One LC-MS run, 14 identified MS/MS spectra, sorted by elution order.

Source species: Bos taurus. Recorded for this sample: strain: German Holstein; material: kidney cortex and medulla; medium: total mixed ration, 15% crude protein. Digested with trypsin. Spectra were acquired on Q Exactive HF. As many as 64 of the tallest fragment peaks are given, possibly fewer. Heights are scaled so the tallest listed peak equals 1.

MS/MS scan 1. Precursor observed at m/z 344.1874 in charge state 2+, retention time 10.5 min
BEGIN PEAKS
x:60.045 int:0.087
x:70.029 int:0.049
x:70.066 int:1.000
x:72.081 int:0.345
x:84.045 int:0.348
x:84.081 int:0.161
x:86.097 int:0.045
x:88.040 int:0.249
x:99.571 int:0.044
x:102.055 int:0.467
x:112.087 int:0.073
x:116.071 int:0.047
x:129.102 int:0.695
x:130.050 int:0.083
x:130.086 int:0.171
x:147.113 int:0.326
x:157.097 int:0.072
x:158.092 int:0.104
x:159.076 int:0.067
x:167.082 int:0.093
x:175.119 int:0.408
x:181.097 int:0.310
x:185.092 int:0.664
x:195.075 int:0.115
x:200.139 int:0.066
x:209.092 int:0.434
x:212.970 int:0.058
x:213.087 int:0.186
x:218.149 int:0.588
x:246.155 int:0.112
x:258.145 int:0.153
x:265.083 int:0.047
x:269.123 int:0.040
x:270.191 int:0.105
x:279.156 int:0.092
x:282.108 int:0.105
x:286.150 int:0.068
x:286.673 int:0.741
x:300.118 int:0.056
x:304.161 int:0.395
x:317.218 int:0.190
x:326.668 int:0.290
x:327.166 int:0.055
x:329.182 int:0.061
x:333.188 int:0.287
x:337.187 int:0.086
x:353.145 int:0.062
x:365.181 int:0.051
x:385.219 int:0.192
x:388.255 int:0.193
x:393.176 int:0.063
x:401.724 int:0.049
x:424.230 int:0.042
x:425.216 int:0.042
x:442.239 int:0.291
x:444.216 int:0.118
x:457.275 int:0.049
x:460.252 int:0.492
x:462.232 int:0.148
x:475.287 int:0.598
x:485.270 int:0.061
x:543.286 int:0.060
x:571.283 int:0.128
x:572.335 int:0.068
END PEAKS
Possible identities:
- DPSAVAK - 99%
Cleavages seen: 6 of 6 | Protein's organism: Bos taurus | Measured neutral mass: 686.360 Da
Identified fragments: [(60.05, "imm S"), (70.07, "imm P"), (72.08, "imm V"), (84.08, "imm K-NH3"), (88.04, "a1"), (129.10, "y1-H2O"), (130.09, "y1-NH3"), (147.11, "y1"), (159.08, "int SA"), (185.09, "a2"), (195.08, "b2-H2O"), (200.14, "y2-H2O"), (213.09, "b2"), (218.15, "y2"), (258.15, "int SAV"), (282.11, "b3-H2O"), (286.67, "y6^2+"), (300.12, "b3"), (317.22, "y3"), (329.18, "int SAVA"), (353.15, "b4-H2O"), (388.26, "y4"), (457.28, "y5-H2O"), (475.29, "y5"), (572.34, "y6")]
Likely co-fragmented peptide: RLDGEESAR, 3+, precursor 344.84. Ions: y1 175.12, y2 246.16, b2 270.19, y3 333.19, b3 385.22, b4 442.24, y4 462.23, b5 571.28

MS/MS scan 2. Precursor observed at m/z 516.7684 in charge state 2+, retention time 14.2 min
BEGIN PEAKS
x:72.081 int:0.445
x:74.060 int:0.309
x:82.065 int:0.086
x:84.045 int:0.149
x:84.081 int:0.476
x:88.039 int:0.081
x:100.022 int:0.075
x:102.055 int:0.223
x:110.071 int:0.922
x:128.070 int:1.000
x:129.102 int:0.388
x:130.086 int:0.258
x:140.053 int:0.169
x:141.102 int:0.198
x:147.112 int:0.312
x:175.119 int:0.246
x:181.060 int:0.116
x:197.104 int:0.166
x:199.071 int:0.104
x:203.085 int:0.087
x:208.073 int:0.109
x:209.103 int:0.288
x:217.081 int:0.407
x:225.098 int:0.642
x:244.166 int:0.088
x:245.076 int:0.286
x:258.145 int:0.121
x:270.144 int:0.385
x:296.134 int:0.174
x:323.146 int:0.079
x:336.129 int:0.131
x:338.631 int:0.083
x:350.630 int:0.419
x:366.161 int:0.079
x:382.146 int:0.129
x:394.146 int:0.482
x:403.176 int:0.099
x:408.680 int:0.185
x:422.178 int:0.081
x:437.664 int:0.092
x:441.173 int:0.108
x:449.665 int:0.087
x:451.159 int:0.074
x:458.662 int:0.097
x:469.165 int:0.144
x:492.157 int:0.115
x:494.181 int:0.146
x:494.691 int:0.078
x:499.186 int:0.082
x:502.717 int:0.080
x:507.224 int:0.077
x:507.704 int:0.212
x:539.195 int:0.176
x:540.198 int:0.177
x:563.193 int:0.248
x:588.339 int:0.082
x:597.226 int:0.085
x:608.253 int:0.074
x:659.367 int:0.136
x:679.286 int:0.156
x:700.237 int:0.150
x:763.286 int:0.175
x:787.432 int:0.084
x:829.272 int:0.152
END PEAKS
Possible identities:
- SGTGAAASVSPK - 90%
Cleavages seen: 5 of 11 | Protein's organism: Bos taurus | Measured neutral mass: 1031.522 Da
Identified fragments: [(72.08, "imm V"), (74.06, "imm T"), (84.08, "imm K-NH3"), (129.10, "y1-H2O"), (130.09, "y1-NH3"), (147.11, "y1"), (244.17, "y2"), (588.34, "y6"), (659.37, "y7"), (787.43, "y9")]

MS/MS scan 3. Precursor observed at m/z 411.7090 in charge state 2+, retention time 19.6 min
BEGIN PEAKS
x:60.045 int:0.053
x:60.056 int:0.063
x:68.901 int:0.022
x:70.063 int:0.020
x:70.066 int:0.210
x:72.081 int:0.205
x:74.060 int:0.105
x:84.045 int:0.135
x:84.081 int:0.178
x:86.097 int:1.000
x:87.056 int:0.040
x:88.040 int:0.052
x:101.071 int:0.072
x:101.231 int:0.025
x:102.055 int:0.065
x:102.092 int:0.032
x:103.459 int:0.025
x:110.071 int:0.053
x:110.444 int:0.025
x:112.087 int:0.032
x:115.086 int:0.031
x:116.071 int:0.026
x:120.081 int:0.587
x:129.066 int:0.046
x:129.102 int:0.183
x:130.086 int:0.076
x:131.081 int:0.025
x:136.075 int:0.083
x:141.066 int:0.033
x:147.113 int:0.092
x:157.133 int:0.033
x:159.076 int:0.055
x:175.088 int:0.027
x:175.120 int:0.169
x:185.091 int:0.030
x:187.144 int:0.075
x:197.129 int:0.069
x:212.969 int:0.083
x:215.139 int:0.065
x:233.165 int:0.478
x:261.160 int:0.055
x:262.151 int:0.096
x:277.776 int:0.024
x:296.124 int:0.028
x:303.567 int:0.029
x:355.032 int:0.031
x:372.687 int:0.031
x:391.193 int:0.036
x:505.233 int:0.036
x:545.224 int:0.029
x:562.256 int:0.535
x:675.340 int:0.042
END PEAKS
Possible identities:
- FIGNESR - 99%
Cleavages seen: 6 of 6 | Measured neutral mass: 821.403 Da
Identified fragments: [(60.05, "imm S"), (84.05, "imm E-H2O"), (86.10, "imm L/I"), (87.06, "imm N"), (102.06, "imm E"), (112.09, "imm R-NH3"), (120.08, "imm F"), (175.12, "y1"), (233.17, "a2"), (261.16, "b2"), (262.15, "y2"), (391.19, "y3"), (505.23, "y4"), (545.22, "y5-NH3"), (562.26, "y5"), (675.34, "y6")]

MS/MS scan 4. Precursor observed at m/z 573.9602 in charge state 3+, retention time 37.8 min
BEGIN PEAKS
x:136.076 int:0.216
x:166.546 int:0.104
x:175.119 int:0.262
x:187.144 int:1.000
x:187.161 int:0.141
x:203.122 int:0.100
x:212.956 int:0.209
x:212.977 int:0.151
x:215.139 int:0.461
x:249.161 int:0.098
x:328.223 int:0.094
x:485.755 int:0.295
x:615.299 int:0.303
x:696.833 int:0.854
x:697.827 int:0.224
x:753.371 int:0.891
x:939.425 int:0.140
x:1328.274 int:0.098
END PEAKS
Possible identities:
- TIIYGDSSRPSGVPDR - 90%
Cleavages seen: 5 of 15 | Protein's organism: Bos taurus | Measured neutral mass: 1718.859 Da
Identified fragments: [(136.08, "imm Y"), (175.12, "y1"), (187.14, "a2"), (215.14, "b2"), (328.22, "b3"), (485.76, "y9^2+"), (615.30, "y12^2+"), (696.83, "y13^2+"), (753.37, "y14^2+")]

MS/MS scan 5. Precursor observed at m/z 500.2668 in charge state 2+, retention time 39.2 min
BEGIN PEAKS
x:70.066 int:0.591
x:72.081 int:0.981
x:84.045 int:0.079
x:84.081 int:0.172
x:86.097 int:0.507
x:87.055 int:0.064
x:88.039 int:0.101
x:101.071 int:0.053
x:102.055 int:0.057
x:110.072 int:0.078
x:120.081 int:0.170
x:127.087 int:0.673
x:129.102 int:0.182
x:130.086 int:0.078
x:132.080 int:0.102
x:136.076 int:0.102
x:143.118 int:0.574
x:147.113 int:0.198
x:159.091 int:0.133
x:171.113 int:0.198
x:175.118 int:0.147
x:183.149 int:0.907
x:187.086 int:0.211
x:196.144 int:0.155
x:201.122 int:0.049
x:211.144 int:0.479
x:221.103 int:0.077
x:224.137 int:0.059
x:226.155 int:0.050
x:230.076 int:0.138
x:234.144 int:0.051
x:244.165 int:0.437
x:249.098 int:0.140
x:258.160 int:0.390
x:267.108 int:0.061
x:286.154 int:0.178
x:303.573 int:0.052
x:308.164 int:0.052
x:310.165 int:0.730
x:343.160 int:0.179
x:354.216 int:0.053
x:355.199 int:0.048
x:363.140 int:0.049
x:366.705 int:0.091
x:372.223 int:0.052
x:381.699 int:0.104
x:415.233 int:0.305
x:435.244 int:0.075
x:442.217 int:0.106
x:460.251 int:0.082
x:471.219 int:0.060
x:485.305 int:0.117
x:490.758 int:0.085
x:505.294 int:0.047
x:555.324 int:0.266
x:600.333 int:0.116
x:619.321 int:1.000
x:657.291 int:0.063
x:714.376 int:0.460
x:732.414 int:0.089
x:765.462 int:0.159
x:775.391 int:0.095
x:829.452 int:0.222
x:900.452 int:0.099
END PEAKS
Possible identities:
- VWNDLQPK - 99%
Cleavages seen: 7 of 7 | Protein's organism: Bos taurus | Measured neutral mass: 998.519 Da
Identified fragments: [(70.07, "imm P"), (72.08, "imm V"), (84.05, "imm Q-NH3"), (84.08, "imm K-NH3"), (86.10, "imm L/I"), (87.06, "imm N"), (88.04, "imm D"), (101.07, "imm Q"), (129.10, "y1-H2O"), (130.09, "y1-NH3"), (147.11, "y1"), (159.09, "imm W"), (226.16, "y2-H2O"), (244.17, "y2"), (258.16, "a2"), (286.15, "b2"), (343.16, "int NDL"), (355.20, "y3-NH3"), (372.22, "y3"), (442.22, "y7-NH3^2+"), (471.22, "int NDLQ"), (485.31, "y4"), (600.33, "y5"), (714.38, "y6"), (900.45, "y7")]

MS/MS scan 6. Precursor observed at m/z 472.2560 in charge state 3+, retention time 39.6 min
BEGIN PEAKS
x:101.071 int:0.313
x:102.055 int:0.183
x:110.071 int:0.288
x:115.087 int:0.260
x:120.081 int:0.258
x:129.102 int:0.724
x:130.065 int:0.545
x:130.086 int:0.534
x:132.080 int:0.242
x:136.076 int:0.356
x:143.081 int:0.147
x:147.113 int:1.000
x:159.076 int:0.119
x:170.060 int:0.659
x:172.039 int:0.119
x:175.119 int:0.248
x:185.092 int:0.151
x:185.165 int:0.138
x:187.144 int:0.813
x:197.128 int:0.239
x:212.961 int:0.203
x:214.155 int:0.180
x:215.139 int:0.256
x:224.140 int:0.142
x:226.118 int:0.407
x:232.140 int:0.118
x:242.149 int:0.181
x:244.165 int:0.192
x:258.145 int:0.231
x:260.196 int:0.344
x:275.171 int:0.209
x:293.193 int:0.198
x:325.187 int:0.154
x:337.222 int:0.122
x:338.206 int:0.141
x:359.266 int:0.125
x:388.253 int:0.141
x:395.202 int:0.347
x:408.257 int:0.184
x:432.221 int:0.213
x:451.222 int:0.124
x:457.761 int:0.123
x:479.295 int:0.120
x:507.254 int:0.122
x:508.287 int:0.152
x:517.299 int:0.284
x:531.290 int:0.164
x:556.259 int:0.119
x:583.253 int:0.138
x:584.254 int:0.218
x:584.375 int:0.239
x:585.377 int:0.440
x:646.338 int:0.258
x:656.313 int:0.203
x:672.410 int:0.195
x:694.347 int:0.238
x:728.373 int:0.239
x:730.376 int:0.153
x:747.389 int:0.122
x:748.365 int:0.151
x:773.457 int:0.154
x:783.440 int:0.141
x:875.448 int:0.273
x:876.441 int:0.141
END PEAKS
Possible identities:
- QLIAAGNTEELQK - 99%
Cleavages seen: 7 of 12 | Protein's organism: Bos taurus | Measured neutral mass: 1413.746 Da
Identified fragments: [(101.07, "a1"), (102.06, "imm E"), (129.10, "y1-H2O"), (130.09, "y1-NH3"), (147.11, "y1"), (214.16, "a2"), (224.14, "b2-H2O"), (242.15, "b2"), (258.15, "y2-NH3"), (275.17, "y2"), (337.22, "b3-H2O"), (338.21, "b3-NH3"), (388.25, "y3"), (408.26, "b4-H2O"), (451.22, "y8-NH3^2+"), (479.30, "b5-H2O"), (517.30, "y4"), (646.34, "y5"), (747.39, "y6")]

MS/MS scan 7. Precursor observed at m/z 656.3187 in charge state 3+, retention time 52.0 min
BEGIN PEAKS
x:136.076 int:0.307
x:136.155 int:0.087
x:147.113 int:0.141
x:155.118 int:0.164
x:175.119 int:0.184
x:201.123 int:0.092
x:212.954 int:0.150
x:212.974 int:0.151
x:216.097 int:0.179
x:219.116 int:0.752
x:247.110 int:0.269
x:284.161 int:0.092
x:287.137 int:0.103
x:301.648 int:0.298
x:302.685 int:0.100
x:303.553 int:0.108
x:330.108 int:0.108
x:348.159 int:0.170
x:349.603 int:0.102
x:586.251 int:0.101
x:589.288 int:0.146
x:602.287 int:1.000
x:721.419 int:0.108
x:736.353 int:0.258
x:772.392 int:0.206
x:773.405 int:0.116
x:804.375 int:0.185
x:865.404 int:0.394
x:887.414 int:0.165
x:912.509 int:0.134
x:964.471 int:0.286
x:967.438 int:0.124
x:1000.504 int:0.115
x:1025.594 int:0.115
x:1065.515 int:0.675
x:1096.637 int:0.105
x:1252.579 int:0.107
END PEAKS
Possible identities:
- KFSEPNTYIDGLPSQDR - 99%
Cleavages seen: 8 of 16 | Protein's organism: Bos taurus | Measured neutral mass: 1965.934 Da
Identified fragments: [(136.08, "imm Y"), (175.12, "y1"), (301.65, "y5^2+"), (589.29, "b5"), (602.29, "y5"), (772.39, "y7"), (804.38, "b7"), (887.41, "y8"), (967.44, "b8"), (1000.50, "y9"), (1252.58, "b11")]
Likely co-fragmented peptide: M[Oxidation]VTVEFADEVR, 2+, precursor 656.31. Ions: b2 247.11, b3 348.16, y7 865.40, y8 964.47, y9 1065.52

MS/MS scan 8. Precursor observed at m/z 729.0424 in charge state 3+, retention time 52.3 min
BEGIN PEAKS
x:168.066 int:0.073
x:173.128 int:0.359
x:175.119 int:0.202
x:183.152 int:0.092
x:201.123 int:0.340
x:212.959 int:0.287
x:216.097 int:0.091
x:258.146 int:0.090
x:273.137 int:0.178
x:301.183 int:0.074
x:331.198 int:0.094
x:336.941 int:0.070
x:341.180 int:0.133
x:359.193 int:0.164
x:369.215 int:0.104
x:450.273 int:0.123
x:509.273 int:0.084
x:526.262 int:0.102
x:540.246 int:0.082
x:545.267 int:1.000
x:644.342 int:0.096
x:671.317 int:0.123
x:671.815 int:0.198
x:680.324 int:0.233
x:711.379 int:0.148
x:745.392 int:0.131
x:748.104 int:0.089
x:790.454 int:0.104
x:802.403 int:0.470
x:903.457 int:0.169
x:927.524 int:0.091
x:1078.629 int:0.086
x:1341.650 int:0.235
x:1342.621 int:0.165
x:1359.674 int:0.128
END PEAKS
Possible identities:
- TVGTPLASVPGSTNTGTVPGSER - 90%
Cleavages seen: 10 of 22 | Protein's organism: Bos taurus | Measured neutral mass: 2184.105 Da
Identified fragments: [(173.13, "a2"), (175.12, "y1"), (201.12, "b2"), (216.10, "y4-NH3^2+"), (258.15, "b3"), (273.14, "y5^2+"), (331.20, "a4"), (341.18, "b4-H2O"), (359.19, "b4"), (369.22, "int GTPL"), (545.27, "y5"), (644.34, "y6"), (671.32, "y14-H2O^2+"), (671.82, "y14-NH3^2+"), (680.32, "y14^2+"), (745.39, "y7"), (802.40, "y8"), (903.46, "y9"), (1341.65, "y14-H2O"), (1342.62, "y14-NH3"), (1359.67, "y14")]

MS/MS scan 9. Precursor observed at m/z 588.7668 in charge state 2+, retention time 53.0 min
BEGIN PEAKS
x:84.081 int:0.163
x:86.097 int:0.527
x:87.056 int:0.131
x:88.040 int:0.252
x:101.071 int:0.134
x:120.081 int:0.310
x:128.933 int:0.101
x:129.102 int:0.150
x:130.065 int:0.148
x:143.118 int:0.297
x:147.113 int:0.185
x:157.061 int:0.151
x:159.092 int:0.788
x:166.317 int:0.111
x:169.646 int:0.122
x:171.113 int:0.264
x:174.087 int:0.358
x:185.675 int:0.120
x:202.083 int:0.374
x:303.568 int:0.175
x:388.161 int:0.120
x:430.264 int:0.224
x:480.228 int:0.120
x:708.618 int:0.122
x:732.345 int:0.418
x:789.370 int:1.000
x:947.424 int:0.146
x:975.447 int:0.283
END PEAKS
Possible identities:
- NSWGPNWGMK - 90%
Cleavages seen: 4 of 9 | Protein's organism: Bos taurus | Measured neutral mass: 1175.519 Da
Identified fragments: [(84.08, "imm K-NH3"), (87.06, "a1"), (129.10, "y1-H2O"), (147.11, "y1"), (159.09, "imm W"), (174.09, "a2"), (202.08, "b2"), (388.16, "b3"), (732.35, "y6"), (789.37, "y7"), (975.45, "y8")]

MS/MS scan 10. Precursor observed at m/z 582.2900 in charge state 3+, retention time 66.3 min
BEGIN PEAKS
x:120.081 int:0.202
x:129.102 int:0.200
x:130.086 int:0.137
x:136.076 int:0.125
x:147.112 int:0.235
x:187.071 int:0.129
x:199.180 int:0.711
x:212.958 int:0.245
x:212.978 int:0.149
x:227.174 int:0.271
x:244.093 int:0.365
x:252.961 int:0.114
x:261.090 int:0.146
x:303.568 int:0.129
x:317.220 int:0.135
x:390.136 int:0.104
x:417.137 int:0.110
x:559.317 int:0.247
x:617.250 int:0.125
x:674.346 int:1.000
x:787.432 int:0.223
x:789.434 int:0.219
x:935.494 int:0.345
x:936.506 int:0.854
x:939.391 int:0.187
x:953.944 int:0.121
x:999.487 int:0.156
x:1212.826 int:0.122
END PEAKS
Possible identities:
- GGEMEILNNIDNQGIK - 90%
Cleavages seen: 7 of 15 | Protein's organism: Bos taurus | Measured neutral mass: 1743.848 Da
Identified fragments: [(129.10, "y1-H2O"), (130.09, "y1-NH3"), (147.11, "y1"), (244.09, "b3"), (317.22, "y3"), (559.32, "y5"), (617.25, "b6"), (674.35, "y6"), (787.43, "y7")]

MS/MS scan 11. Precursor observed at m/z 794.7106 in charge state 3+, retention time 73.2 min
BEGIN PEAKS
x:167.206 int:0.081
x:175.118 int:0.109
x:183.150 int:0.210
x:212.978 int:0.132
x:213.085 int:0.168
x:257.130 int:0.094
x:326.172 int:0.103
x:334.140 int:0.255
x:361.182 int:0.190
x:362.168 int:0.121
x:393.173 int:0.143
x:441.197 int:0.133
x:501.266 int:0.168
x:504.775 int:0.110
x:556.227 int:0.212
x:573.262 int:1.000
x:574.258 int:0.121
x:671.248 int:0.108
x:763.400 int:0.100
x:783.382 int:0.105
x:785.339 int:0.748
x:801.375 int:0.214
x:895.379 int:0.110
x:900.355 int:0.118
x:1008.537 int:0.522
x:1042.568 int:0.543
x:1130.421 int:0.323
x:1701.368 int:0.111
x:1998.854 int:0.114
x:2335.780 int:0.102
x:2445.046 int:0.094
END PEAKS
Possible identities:
- KIPIVSSMADPLDDDPDPDEGR - 90%
Cleavages seen: 6 of 21 | Protein's organism: Bos taurus | Measured neutral mass: 2381.110 Da
Identified fragments: [(175.12, "y1"), (213.09, "int DP"), (326.17, "int DPL"), (361.18, "y3"), (393.17, "y7^2+"), (441.20, "int DPLD"), (556.23, "int PLDDD"), (573.26, "y5"), (785.34, "y7"), (1042.57, "b10"), (1130.42, "y10")]

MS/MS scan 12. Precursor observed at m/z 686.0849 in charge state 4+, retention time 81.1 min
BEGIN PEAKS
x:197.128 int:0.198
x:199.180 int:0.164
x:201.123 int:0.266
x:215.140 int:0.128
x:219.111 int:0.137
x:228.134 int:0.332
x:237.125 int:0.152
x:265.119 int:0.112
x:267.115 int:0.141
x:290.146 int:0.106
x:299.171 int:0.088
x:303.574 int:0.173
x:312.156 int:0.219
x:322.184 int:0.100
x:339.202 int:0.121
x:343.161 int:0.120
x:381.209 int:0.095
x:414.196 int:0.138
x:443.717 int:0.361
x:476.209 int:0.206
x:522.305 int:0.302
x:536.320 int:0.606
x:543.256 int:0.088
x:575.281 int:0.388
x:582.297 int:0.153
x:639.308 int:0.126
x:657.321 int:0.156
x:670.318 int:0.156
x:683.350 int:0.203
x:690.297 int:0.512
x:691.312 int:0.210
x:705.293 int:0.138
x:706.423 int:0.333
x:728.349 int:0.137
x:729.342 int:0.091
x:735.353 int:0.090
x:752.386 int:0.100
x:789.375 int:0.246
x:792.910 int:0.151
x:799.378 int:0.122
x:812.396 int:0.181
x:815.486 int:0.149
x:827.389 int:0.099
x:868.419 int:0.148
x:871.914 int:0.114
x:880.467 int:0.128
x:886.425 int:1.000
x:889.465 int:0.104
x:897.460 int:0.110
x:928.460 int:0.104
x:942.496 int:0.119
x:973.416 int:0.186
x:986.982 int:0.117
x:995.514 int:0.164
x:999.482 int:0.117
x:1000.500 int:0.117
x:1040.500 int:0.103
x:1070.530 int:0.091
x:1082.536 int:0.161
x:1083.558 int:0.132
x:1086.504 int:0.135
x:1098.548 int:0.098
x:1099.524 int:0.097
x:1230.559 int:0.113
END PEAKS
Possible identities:
- VQADVGSIGGMVSHEFQLPVDVGEDR - 99%
Cleavages seen: 12 of 25 | Protein's organism: Bos taurus | Measured neutral mass: 2740.310 Da
Identified fragments: [(228.13, "b2"), (290.15, "y2"), (299.17, "b3"), (312.16, "int PVD"), (339.20, "int QLP"), (343.16, "int ADVG"), (414.20, "b4"), (443.72, "y8^2+"), (476.21, "y4"), (543.26, "y14^3+"), (575.28, "y5"), (639.31, "b7-H2O"), (657.32, "b7"), (690.30, "y6"), (752.39, "b8-H2O"), (789.38, "y7"), (799.38, "b16-NH3^2+"), (868.42, "y8-H2O"), (871.91, "b17^2+"), (886.43, "y8"), (928.46, "b18^2+")]

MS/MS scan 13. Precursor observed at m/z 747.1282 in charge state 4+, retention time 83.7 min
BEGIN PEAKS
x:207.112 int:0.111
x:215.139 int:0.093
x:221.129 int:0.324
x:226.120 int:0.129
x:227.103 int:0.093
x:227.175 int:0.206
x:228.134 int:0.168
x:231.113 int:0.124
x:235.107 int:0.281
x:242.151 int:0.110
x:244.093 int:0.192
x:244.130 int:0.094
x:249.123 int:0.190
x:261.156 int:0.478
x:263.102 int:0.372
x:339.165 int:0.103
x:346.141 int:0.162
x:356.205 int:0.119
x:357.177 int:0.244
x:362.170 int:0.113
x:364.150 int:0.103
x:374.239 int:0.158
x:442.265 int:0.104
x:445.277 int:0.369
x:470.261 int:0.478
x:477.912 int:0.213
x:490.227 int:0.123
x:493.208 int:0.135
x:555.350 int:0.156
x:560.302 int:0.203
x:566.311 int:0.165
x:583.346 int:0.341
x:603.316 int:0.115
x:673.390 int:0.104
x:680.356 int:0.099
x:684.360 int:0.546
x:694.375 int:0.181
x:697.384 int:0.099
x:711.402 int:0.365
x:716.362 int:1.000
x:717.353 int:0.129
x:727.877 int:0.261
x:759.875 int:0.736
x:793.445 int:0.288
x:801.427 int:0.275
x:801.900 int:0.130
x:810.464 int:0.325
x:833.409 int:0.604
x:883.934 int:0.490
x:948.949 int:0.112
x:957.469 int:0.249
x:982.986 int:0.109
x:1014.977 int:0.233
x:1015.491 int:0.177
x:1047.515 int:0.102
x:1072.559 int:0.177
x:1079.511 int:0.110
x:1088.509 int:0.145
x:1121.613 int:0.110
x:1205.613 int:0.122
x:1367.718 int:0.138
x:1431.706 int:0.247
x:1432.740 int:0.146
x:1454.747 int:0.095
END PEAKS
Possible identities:
- ILENIQVFDFTFSPEEM[Oxidation]KQLDALNK - 99%
Cleavages seen: 17 of 24 | Protein's organism: Bos taurus | Measured neutral mass: 2984.484 Da
Identified fragments: [(207.11, "int FS-CO"), (221.13, "int FT-CO"), (227.10, "int PE"), (227.18, "b2"), (228.13, "int NI"), (231.11, "int FT-H2O"), (235.11, "int FS"), (242.15, "int IQ"), (244.09, "int EN"), (244.13, "y2-NH3"), (249.12, "int FT"), (261.16, "y2"), (263.10, "int FD"), (339.17, "int LEN-H2O"), (346.14, "int DFT-H2O"), (357.18, "int LEN"), (362.17, "int VFD"), (364.15, "int DFT"), (374.24, "y3"), (442.27, "a4"), (445.28, "y4"), (470.26, "b4"), (477.91, "y12^3+"), (490.23, "int QVFD"), (555.35, "a5"), (560.30, "y5"), (566.31, "b5-NH3"), (583.35, "b5"), (603.32, "y10^2+"), (673.39, "y6"), (684.36, "y12-CH4SO^2+"), (694.38, "b6-NH3"), (711.40, "b6"), (716.36, "y12^2+"), (727.88, "y13-CH4SO^2+"), (759.88, "y13^2+"), (793.45, "b7-NH3"), (810.46, "b7"), (833.41, "y14^2+"), (883.93, "y15^2+"), (948.95, "y16-NH3^2+"), (957.47, "y16^2+"), (982.99, "y17-CH4SO^2+"), (1014.98, "y17^2+"), (1072.56, "b9"), (1079.51, "y18-H2O^2+"), (1088.51, "y18^2+"), (1205.61, "y10"), (1367.72, "y12-CH4SO"), (1431.71, "y12"), (1454.75, "y13-CH4SO")]

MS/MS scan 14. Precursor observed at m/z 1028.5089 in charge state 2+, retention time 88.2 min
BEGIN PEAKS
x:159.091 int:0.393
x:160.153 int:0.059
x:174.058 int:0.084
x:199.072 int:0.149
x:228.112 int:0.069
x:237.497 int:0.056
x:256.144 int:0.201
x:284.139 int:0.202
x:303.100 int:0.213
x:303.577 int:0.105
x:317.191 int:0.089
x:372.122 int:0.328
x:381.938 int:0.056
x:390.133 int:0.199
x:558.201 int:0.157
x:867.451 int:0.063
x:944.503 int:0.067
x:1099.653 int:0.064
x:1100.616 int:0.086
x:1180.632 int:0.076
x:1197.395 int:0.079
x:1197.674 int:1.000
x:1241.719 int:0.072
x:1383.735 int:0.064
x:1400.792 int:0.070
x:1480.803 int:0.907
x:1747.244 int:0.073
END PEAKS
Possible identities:
- [Acetyl]-MESWPWPSGGAWLLVAAR - 90%
Cleavages seen: 8 of 17 | Protein's organism: Bos taurus | Measured neutral mass: 2055.003 Da
Identified fragments: [(159.09, "imm W"), (174.06, "b1"), (256.14, "int WP-CO"), (284.14, "int WP"), (303.10, "b2"), (317.19, "y3"), (372.12, "b3-H2O"), (390.13, "b3"), (558.20, "b4-H2O"), (1100.62, "y11"), (1180.63, "y12-NH3"), (1197.67, "y12"), (1383.74, "y13"), (1480.80, "y14")]